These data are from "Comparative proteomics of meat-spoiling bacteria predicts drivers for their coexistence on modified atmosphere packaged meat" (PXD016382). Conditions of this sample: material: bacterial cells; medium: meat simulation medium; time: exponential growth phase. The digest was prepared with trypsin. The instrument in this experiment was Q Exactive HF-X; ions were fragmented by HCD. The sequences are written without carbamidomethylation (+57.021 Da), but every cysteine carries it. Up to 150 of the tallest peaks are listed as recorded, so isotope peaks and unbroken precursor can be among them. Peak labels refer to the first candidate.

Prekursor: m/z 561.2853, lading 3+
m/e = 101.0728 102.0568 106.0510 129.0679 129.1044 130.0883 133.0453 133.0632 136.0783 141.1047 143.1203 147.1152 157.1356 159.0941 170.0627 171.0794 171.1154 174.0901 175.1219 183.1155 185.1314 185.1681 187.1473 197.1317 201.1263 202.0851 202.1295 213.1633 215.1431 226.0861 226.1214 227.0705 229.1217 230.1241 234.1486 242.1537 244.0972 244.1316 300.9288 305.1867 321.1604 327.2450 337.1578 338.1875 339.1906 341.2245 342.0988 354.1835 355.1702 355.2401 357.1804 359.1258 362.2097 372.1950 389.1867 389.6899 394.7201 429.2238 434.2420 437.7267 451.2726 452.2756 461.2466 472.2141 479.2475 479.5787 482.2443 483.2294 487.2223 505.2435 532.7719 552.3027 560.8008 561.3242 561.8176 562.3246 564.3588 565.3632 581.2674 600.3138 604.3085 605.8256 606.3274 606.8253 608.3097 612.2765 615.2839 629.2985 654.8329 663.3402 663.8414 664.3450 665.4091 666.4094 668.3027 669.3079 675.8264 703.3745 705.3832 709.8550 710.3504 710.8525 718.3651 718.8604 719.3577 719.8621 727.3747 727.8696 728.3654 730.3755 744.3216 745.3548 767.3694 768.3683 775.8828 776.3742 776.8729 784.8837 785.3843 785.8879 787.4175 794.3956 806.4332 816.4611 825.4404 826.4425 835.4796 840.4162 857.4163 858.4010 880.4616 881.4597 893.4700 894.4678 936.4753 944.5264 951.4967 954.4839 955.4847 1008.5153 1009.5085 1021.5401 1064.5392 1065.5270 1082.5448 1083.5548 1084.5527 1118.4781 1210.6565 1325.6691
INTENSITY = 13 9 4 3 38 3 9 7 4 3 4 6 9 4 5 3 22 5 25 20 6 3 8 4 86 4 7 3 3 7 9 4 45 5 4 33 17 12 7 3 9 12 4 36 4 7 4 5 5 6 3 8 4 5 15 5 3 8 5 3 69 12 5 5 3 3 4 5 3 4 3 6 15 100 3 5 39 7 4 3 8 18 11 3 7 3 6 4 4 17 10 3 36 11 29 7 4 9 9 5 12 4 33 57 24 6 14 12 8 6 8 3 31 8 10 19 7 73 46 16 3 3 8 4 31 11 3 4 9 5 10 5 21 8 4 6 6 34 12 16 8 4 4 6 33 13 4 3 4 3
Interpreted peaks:
ion	m/z
y1 +R	175.1219
y2 +Y	338.1875
y3 +I	451.2726
y4 +I	564.3588
y5 +T	665.4091
y6 +C	825.4404
y7 +E	954.4839
y8 +Q	1082.5448
y9++ +K	605.8256
y10 +D	1325.6691
y10++	663.3402
y11++ +Q	727.3747
y12++ +D	784.8837
b2 +ID	229.1217
b3 +Q	357.1804
b4 +D	472.2141
b5 +K	600.3138
b7 +QE	857.4163
y2-NH3	321.1604
y3-NH3	434.2420
y7-H2O	936.4753
y8-H2O	1064.5392
y8-NH3	1065.5270
y8-H2O++	532.7719
y11-H2O++	718.3651
y11-NH3++	718.8604
y12-H2O++	775.8828
y12-NH3++	776.3742
b6-H2O	710.3504
a2	201.1263
TI-CO internal	187.1473
TI-H2O internal	197.1317
TI internal	215.1431
DQ internal	244.0972
DK internal	244.1316
DQD internal	359.1258
QDK internal	372.1950
DQDK internal	487.2223
Imm-Q	101.0728
Imm-E	102.0568
Imm-C(cam)	133.0453
Imm-Y	136.0783
a2 iso1	202.1295
b2 iso1	230.1241
y2 iso1	339.1906
y3 iso1	452.2756
y4 iso1	565.3632
y9++ iso1	606.3274
y9++ iso2	606.8253
y10++ iso1	663.8414
y10++ iso2	664.3450
y5 iso1	666.4094
y11-NH3++ iso1	719.3577
y11-NH3++ iso2	719.8621
y11++ iso1	727.8696
y11++ iso2	728.3654
y12-NH3++ iso1	776.8729
y12++ iso1	785.3843
y12++ iso2	785.8879
y6 iso1	826.4425
y7 iso1	955.4847
y8 iso1	1083.5548
y8 iso2	1084.5527
Proposed sequence: IDQDKQECTIIYR [99%]
Mods: only the fixed ones
Molecular formula: C71H116N20O25S
Calculated mass: 1680.8141 Da
Precursor mass error: +11.8 ppm
Matched intensity: 59%
Cleavages seen: 12 of 12
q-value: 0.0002
Protein's organism: Brochothrix thermosphacta
Order not fixed by the main ion series: none
Probably mixed in: IGALVSM[+15.9949]ETGK/2 at m/z 561.30, with y1 147.1152, b2 171.1154, b3 242.1537, y3 305.1867, b4 355.2401, y5 581.2674, y6 668.3027, y7 767.3694, y8 880.4616, y9 951.4967, y10 1008.5153